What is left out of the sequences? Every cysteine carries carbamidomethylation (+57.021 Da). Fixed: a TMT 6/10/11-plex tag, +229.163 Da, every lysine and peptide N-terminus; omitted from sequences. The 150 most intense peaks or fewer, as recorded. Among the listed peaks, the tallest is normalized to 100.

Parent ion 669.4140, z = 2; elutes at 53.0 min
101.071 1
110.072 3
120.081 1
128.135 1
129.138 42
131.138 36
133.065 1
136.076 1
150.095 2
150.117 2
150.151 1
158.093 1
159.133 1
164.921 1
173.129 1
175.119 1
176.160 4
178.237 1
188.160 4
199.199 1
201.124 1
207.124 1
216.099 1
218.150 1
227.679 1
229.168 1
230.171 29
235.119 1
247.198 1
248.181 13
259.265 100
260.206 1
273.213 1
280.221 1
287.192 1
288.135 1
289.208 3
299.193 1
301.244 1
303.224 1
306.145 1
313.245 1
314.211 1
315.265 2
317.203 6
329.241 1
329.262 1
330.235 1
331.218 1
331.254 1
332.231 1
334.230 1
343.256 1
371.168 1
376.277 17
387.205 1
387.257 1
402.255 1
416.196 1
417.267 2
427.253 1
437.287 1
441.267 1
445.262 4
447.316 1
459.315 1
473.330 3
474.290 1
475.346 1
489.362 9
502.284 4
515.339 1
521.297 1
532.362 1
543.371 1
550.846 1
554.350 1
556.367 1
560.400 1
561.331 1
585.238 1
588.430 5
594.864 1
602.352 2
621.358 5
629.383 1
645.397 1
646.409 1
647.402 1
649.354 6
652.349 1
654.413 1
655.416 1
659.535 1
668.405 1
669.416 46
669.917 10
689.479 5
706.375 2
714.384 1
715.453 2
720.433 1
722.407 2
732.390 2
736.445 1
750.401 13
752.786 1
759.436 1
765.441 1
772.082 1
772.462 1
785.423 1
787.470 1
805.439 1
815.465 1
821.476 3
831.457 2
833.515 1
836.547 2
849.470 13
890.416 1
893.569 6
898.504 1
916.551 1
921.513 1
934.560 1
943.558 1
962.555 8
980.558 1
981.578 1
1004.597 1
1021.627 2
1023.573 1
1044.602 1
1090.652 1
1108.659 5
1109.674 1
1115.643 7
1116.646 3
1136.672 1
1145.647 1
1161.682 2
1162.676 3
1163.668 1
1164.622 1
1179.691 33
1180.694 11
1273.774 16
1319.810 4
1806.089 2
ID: SQGFTVIK, confident
Elemental formula: C56[13C]8H106N12[15N]2O16 | Share of listed intensity explained: 51% | Cleavages seen: 7 of 7 | Source protein: Methionine aminopeptidase 2 (mapB, O34484) | Species: Bacillus subtilis | Neutral mass: 1336.813 Da
Annotation: prec^2 (669.416), tag reporter (129.138), tag reporter (131.138), whole tag (230.171), y1 (376.277), b5 (750.401), b6 (849.470), prec^2 isotope (669.917), y2 (489.362), b7 (962.555), b4 (649.354), b1 (317.203), y6 (893.569), y4 (689.479), a4 (621.358), y3 (588.430), b2 (445.262), b3 (502.284), a6 (821.476), a1 (289.208), b5-18 (732.390), a5 (722.407), b6-18 (831.457), y5 (836.547), y7 (1021.627), a2 (417.267), y7-17 (1004.597), imm(F) (120.081), a7 (934.560), tag reporter (128.135), a3 (474.290), b2-18 (427.253), int. GFT-18 (288.135), int. GFT (306.145), imm(Q) (101.071)

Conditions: The sample comes from Bacillus subtilis PY79. Recorded for this sample: strain: PY79; material: mature spores; extract: high pH reversed-phase peptide fraction; fraction: 7. The protease used was trypsin. The measurements were made on Orbitrap Fusion.